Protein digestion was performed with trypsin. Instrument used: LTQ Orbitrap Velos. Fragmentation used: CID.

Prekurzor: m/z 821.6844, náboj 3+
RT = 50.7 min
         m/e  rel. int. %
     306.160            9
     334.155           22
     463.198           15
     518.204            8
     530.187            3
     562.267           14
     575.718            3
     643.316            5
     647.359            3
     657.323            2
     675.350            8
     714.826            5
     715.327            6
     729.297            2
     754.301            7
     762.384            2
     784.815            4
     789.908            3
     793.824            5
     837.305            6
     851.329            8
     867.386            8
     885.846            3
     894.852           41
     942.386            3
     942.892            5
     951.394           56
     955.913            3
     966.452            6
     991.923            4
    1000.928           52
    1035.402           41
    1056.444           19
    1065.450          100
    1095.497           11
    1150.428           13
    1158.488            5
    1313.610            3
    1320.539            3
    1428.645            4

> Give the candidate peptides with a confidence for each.
FWEVISDEHGIDPTGSYHGDSD
P(correct): 0.99

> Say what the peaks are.
a2 (306.160), b2 (334.155), b3 (463.198), y10 2+ (518.204), y5 (530.187), b4 (562.267), y11 2+ (575.718), a5 (647.359), b5 (675.350), b12 2+ (714.826), b12 2+ isotope (715.327), y14 2+ (729.297), b6 (762.384), y15-H2O 2+ (784.815), y15 2+ (793.824), y8 (837.305), y16 2+ (851.329), y17-H2O 2+ (885.846), y17 2+ (894.852), y18-H2O 2+ (942.386), y18-H2O 2+ isotope (942.892), y18 2+ (951.394), y19-H2O 2+ (991.923), y19 2+ (1000.928), y10 (1035.402), y20-H2O 2+ (1056.444), y20 2+ (1065.450), y11 (1150.428), y21 2+ (1158.488), b11 (1313.610), y13 (1320.539), b12 (1428.645)

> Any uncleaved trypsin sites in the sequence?
No.